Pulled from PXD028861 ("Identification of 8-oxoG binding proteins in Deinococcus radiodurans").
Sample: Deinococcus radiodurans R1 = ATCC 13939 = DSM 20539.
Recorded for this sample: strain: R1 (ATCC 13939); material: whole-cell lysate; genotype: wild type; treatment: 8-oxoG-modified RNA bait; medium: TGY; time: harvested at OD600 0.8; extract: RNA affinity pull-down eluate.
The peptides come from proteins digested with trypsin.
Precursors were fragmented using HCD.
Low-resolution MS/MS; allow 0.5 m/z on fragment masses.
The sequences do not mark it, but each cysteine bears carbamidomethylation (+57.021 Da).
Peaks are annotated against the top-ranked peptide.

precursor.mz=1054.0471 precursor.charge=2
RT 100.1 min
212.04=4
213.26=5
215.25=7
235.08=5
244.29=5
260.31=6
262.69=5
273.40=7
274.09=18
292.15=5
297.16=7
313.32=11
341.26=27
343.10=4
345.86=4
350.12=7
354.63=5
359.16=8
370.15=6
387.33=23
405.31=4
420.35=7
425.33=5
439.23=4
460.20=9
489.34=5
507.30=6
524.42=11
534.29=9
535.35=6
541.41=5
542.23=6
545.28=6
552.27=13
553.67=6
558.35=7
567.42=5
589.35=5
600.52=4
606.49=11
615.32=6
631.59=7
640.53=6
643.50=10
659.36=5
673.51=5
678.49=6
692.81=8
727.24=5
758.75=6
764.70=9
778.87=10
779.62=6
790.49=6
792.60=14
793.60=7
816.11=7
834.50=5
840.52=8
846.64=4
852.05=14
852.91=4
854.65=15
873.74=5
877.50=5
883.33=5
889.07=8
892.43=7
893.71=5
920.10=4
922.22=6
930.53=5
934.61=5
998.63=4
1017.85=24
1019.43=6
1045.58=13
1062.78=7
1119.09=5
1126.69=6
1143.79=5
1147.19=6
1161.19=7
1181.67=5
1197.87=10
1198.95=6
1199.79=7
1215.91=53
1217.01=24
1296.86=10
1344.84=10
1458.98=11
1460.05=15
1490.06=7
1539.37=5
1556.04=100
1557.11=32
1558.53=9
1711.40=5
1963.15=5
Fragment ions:
y2 +LK 260.31
y7 792.60
y9 +PQ 1017.85
y11 +PT 1215.91
y12 +E 1344.84
y14 +GG 1458.98
y15 +P 1556.04
y15^2+ 778.87
y16^2+ +F 852.05
b4 405.31
y11-H2O 1197.87
b4-H2O 387.33
b6-H2O 631.59
a5 524.42
a7 678.49
y7 13C 793.60
y11-H2O 13C 1198.95
y11 13C 1217.01
y15 13C 1557.11
Leading candidate: LGFSFPGGEPTPQAYQAVLK
Estimated confidence: very strong
Other contenders: none in contention
Precursor error: +0.5 ppm
Bonds covered: 8 of 19
Protein match: Ribonuclease R (rnr, Q9RXG0)
Residues: 498-517
Organism: Deinococcus radiodurans
Precursor neutral mass: 2106.080 Da